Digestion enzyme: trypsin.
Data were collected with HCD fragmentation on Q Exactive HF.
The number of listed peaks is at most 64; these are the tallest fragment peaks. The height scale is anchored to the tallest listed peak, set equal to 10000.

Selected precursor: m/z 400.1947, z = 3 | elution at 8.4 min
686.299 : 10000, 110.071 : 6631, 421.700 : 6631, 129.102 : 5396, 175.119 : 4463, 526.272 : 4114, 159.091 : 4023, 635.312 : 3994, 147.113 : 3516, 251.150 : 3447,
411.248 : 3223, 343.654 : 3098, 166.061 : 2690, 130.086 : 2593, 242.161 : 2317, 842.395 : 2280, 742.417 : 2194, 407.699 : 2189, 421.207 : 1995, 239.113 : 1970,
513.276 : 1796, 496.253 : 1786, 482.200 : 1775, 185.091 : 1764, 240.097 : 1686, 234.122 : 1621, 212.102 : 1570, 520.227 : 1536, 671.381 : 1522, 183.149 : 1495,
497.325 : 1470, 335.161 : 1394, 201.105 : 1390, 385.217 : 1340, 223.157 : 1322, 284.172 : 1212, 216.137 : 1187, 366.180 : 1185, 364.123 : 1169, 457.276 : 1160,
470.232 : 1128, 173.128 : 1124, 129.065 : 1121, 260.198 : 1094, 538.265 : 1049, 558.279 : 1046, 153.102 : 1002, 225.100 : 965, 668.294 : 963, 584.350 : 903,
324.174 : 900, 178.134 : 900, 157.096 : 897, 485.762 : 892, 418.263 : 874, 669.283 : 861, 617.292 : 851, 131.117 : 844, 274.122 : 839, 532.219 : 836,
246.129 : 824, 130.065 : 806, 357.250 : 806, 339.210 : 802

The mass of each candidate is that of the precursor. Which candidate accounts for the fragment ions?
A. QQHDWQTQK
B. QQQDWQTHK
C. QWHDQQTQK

Result: B, QQQDWQTHK.

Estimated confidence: strong, 90%
Explained peaks: 110.071: immonium H, 129.102: y1-H2O, 130.086: y1-NH3, 147.113: y1, 159.091: immonium W, 239.113: b2-H2O, 240.097: b2-NH3, 284.172: y2, 385.217: y3, 407.699: y6^2, 482.200: b4-H2O, 496.253: y4-NH3, 513.276: y4, 686.299: b5